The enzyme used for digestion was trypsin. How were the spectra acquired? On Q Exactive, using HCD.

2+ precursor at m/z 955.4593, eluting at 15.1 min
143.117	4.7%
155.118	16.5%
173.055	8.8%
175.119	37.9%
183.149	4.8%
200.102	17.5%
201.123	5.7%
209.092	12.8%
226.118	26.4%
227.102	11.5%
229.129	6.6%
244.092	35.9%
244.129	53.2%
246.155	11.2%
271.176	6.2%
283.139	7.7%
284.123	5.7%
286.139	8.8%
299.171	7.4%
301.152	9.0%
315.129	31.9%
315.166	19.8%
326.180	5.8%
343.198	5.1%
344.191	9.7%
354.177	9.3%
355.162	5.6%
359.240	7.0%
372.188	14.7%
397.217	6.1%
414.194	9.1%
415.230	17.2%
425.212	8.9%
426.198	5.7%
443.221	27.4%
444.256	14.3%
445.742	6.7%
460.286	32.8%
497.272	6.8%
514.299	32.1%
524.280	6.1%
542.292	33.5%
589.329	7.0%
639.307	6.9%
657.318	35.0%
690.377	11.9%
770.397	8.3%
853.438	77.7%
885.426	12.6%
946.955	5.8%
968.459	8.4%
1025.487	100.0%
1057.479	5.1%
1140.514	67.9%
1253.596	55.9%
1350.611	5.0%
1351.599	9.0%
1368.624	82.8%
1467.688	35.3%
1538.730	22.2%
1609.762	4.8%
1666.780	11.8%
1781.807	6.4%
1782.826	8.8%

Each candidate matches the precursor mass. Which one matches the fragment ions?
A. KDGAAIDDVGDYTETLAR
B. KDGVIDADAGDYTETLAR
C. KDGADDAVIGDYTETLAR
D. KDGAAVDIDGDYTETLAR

D

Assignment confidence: almost certain
Fragment assignments: 1025.49 y9 | 1368.62 y12 | 853.44 y7 | 1140.51 y10 | 1253.60 y11 | 244.13 b2 | 175.12 y1 | 244.09 int(DGA) | 1467.69 y13 | 657.32 b7 | 542.29 b6 | 460.29 y4 | 514.30 a6 | 315.13 int(DGAA) | 443.22 b5 | 226.12 b2-H2O | 1538.73 y14 | 200.10 int(GAA) | 415.23 a5 | 372.19 b4 | 885.43 b9 | 690.38 y6 | 1666.78 y16 | 227.10 b2-NH3 | 246.16 y2 | 344.19 a4 | 354.18 b4-H2O | 1351.60 y12-NH3 | 301.15 b3 | 425.21 b5-H2O | 286.14 int(AVD) | 173.06 int(DG) | 1782.83 y17 iso1 | 968.46 y8 | 770.40 b8 | 283.14 b3-H2O | 299.17 int(GAAV) | 589.33 y5 | 359.24 y3 | 639.31 b7-H2O | 229.13 y2-NH3 | 1781.81 y17 | 524.28 b6-H2O | 426.20 b5-NH3 | 284.12 b3-NH3 | 355.16 b4-NH3 | 1057.48 b11 | 1350.61 y12-H2O | 1609.76 y15